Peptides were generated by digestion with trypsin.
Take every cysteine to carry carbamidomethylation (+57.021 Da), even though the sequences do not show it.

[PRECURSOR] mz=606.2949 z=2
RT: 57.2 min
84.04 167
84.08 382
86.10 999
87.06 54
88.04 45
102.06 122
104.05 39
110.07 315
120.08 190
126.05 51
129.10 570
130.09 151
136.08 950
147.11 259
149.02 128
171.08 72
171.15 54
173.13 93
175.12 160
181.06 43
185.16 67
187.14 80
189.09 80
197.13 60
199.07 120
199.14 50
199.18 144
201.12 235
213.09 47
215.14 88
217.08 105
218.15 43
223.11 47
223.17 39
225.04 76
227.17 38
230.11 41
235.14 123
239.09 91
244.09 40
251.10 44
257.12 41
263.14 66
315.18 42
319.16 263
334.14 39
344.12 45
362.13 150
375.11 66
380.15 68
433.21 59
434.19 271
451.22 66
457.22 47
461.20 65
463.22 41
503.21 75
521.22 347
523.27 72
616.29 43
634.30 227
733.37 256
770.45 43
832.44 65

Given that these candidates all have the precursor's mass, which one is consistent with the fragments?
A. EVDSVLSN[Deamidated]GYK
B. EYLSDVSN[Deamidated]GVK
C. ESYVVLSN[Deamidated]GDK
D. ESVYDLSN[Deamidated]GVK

Candidate C. Counting the matched b and y ions gives 1 for A, 1 for B, 9 for C and 3 for D.

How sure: very high
Assignments: 147.11 y1; 319.16 y3; 434.19 y4; 521.22 y5; 634.30 y6; 733.37 y7; 832.44 y8; 217.08 b2; 380.15 b3; 129.10 y1-H2O; 130.09 y1-NH3; 503.21 y5-H2O; 616.29 y6-H2O; 199.07 b2-H2O; 362.13 b3-H2O; 461.20 b4-H2O; 102.06 a1; 189.09 a2; 171.15 internal VV-CO; 173.13 internal LS-CO; 199.14 internal VV; 201.12 internal LS; 223.11 internal SY-CO; 235.14 internal YV-CO; 251.10 internal SY; 263.14 internal YV; 375.11 internal SN[Deamidated]GD; 84.04 Imm-E-H2O; 84.08 Imm-K-NH3; 86.10 Imm-L/I; 88.04 Imm-D; 136.08 Imm-Y